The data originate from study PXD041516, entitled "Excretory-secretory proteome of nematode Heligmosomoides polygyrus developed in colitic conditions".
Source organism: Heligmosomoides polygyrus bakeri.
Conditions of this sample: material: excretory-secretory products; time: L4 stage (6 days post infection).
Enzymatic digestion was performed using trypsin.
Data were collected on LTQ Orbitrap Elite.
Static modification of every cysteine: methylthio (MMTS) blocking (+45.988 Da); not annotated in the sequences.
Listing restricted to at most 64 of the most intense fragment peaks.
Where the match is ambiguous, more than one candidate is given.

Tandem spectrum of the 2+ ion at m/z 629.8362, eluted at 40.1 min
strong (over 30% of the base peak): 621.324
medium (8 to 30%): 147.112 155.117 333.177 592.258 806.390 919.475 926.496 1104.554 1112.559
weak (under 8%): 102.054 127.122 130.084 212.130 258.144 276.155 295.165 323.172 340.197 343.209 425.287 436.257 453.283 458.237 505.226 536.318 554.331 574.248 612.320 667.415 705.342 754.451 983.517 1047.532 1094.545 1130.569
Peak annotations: y1 at 147.112 | y2 at 276.155 | y3 at 333.177 | y5 at 505.226 | y6 at 592.258 | y7 at 705.342 | y8 at 806.390 | y9 at 919.475 | y10 at 1047.532 | y11 at 1104.554 | b1 at 155.117 | b3 at 340.197 | b4 at 453.283 | b5 at 554.331 | b6 at 667.415 | b7 at 754.451 | b9 at 926.496 | b10 at 983.517 | b11 at 1112.559 | y2-18 at 258.144 | y6-18 at 574.248 | b3-17 at 323.172 | b4-17 at 436.257 | b5-18 at 536.318 | b11-18 at 1094.545 | a1 at 127.122 | a4 at 425.287 | precursor-17^2+ at 621.324 | imm. E at 102.054
Best match: [Delta:H(2)C(2)]-KGQLTISGDGEK [very likely, 90%]
Theoretical neutral mass: 1257.6565 Da; Share of listed intensity explained: 89%; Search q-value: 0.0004; Protein match: Apyrase-3 (apy-3, G4WZX9); Protein positions: 68-79; Precursor neutral mass: 1257.658 Da